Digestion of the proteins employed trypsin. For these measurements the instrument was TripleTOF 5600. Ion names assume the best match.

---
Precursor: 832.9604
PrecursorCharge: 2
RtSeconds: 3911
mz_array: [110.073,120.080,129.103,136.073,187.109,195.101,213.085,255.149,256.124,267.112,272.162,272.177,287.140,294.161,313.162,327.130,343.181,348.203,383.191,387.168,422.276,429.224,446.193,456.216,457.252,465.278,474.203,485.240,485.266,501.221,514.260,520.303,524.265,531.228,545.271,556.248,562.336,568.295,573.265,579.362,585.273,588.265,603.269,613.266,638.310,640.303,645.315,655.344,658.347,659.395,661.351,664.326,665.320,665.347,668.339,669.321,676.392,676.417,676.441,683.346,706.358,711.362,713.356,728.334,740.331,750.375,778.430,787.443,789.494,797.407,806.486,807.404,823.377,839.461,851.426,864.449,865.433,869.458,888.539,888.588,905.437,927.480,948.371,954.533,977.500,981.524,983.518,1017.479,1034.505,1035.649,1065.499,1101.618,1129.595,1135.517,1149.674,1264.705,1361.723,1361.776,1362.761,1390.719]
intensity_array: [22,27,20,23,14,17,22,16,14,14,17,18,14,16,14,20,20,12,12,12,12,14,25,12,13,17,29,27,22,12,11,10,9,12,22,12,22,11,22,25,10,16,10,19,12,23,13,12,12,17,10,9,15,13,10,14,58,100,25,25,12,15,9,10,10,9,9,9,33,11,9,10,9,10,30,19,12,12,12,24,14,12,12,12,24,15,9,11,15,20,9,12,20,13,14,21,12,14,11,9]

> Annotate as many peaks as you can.
y5+ 579.36
y6+ +P 676.42
y7+ +I 789.49
y9+ +FV 1035.65
y10+ +N 1149.67
y11+ +D 1264.71
y12+ +P 1361.78
y4-NH3+ 465.28
y5-NH3+ 562.34
y6-NH3+ 659.40
b6-NH3+ 613.27
a2+ 129.10
int. PDN 327.13
int. FPDN 474.20
int. PDNFV 573.27
immonium F 120.08

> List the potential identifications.
GVFPDNFVIPPPPIR
ID confidence: secure

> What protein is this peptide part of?
SH3 domain-containing protein 21 (Sh3d21, Q7TSG5), residues 114 to 128.

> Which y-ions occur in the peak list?
y5, y6, y7, y9, y10, y11 and y12.

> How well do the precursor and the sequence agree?
Theoretical m/z 832.9616; mass error -1.4 ppm.

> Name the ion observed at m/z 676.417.
The peak at m/z 676.417 comes from y6+, that is, the last 6 residues (PPPPIR), charge 1+.